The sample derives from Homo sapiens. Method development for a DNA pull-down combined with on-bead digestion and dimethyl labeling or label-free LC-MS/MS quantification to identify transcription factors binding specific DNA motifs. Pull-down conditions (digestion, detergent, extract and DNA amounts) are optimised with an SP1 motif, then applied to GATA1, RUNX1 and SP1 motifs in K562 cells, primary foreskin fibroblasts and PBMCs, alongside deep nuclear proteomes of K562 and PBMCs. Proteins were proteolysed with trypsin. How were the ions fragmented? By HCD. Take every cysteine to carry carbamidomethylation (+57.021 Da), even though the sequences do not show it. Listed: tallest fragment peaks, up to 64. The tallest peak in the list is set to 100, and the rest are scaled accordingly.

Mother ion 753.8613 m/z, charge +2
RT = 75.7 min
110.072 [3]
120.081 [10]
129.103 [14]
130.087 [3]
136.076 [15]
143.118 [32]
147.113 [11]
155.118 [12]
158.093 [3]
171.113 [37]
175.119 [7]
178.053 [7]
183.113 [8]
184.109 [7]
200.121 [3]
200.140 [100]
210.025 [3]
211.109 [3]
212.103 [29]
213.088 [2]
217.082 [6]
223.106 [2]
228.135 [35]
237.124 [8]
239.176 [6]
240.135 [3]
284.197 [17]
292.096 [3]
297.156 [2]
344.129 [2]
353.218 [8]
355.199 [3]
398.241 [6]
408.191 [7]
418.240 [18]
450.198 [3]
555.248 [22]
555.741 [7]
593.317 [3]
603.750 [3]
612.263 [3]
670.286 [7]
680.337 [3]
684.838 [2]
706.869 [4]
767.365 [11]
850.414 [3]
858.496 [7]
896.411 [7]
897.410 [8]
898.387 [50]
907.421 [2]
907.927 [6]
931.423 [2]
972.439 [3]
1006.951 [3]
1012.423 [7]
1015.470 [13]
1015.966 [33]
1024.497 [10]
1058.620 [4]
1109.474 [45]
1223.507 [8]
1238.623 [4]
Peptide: AVLNPNPMDFCTK
Probability: 99%
Monoisotopic mass: 1505.7007 Da; Mass error: +4.9 ppm; Matched intensity: 39%; Protein: Probable helicase senataxin (SETX, Q7Z333); Taxon: Homo sapiens; Measured neutral mass: 1505.708 Da; Order taken from the database: A1-V2, P7-M8, D9-F10, C11-T12
Fragment annotation: 898.39 = y7; 1109.47 = y9; 171.11 = b2; 143.12 = a2; 555.25 = y9 2+; 284.20 = b3; 129.10 = y1-H2O; 147.11 = y1; 120.08 = F immonium; 1223.51 = y10; 1012.42 = y8; 408.19 = y3; 670.29 = y5; 398.24 = b4; 603.75 = y10-NH3 2+; 130.09 = y1-NH3; 612.26 = y10 2+; 344.13 = int. PMD